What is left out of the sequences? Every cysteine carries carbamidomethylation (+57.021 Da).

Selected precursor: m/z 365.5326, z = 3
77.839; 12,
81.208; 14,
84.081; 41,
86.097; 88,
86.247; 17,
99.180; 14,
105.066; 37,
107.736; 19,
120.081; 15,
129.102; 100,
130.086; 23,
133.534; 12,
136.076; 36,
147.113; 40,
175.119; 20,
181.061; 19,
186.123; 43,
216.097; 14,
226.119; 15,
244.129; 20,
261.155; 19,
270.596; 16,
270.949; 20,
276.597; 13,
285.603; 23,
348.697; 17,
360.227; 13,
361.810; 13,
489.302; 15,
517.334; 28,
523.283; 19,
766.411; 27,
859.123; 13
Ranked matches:
1. SQLDKYVNK, 99%
Modifications: none
Monoisotopic mass: 1093.5768 Da
Mass error: -0.7 ppm
Explained intensity: 53%
Source protein: 2-oxoglutarate dehydrogenase, mitochondrial (ASPBRDRAFT_43970, A0A1L9UH99)
Residues: 561-569
Species: Aspergillus brasiliensis
Explained peaks: {"y1+": 147.113, "y2+": 261.155, "y3+": 360.227, "y4+": 523.283, "y6+": 766.411, "b2+": 216.097, "y1-H2O+": 129.102, "y1-NH3+": 130.086, "y2-NH3+": 244.129, "immonium K-NH3": 84.081, "immonium L/I": 86.097, "immonium Y": 136.076}

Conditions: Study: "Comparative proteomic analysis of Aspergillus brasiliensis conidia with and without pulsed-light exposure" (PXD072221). Sample origin: Aspergillus brasiliensis CBS 101740. Recorded for this sample: strain: CBS 101740; material: conidia; treatment: untreated control; dose: 0 J/cm2. Protease used: trypsin. Data acquired on Q Exactive HF.